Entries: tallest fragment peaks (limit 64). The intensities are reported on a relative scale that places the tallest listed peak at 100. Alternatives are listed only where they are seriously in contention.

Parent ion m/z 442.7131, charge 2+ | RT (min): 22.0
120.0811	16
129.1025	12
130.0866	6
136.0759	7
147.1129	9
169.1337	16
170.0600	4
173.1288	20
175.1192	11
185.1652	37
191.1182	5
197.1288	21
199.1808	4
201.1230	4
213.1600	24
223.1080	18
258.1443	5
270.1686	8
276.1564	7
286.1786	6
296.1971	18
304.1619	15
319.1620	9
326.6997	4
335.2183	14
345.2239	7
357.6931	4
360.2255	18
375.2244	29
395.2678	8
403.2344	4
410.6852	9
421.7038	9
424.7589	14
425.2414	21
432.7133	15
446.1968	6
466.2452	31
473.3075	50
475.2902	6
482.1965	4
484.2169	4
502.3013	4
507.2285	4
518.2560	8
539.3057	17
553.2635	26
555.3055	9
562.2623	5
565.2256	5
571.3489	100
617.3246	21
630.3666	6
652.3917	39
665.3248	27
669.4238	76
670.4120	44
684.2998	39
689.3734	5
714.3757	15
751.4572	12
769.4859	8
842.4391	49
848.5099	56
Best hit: SLMSFGDK (prob. 90%)
Modified residues: none
Monoisotopic mass: 883.4110 Da
Precursor mass error: +0.8 ppm
Explained intensity: 13%
Bonds covered: 4 of 7
Protein: acetate--CoA ligase (PPAR00522_LOCUS4459, A0A7S0UP38)
Residues: 9-16
What each peak is:
120.0811	16 [imm F]
129.1025	12 [y1-H2O]
130.0866	6 [y1-NH3]
136.0759	7 [?]
147.1129	9 [y1]
169.1337	16 [?]
170.0600	4 [?]
173.1288	20 [a2]
175.1192	11 [?]
185.1652	37 [?]
191.1182	5 [?]
197.1288	21 [?]
199.1808	4 [?]
201.1230	4 [b2]
213.1600	24 [?]
223.1080	18 [?]
258.1443	5 [?]
270.1686	8 [?]
276.1564	7 [?]
286.1786	6 [?]
296.1971	18 [?]
304.1619	15 [?]
319.1620	9 [y3]
326.6997	4 [?]
335.2183	14 [?]
345.2239	7 [?]
357.6931	4 [?]
360.2255	18 [?]
375.2244	29 [?]
395.2678	8 [?]
403.2344	4 [?]
410.6852	9 [?]
421.7038	9 [?]
424.7589	14 [?]
425.2414	21 [?]
432.7133	15 [?]
446.1968	6 [?]
466.2452	31 [?]
473.3075	50 [?]
475.2902	6 [?]
482.1965	4 [?]
484.2169	4 [?]
502.3013	4 [?]
507.2285	4 [?]
518.2560	8 [?]
539.3057	17 [?]
553.2635	26 [y5]
555.3055	9 [?]
562.2623	5 [?]
565.2256	5 [?]
571.3489	100 [?]
617.3246	21 [?]
630.3666	6 [?]
652.3917	39 [?]
665.3248	27 [?]
669.4238	76 [?]
670.4120	44 [?]
684.2998	39 [y6]
689.3734	5 [?]
714.3757	15 [?]
751.4572	12 [?]
769.4859	8 [?]
842.4391	49 [?]
848.5099	56 [?]

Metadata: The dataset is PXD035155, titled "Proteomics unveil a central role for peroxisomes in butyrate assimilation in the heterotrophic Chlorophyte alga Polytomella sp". Origin (species): Polytomella sp. SAG 198.80. Experimental condition: strain: SAG 198.80; material: cells; medium: HAP medium with acetate (1 gC/L); time: exponential growth phase. The sample was digested using trypsin. The data come from Q Exactive HF.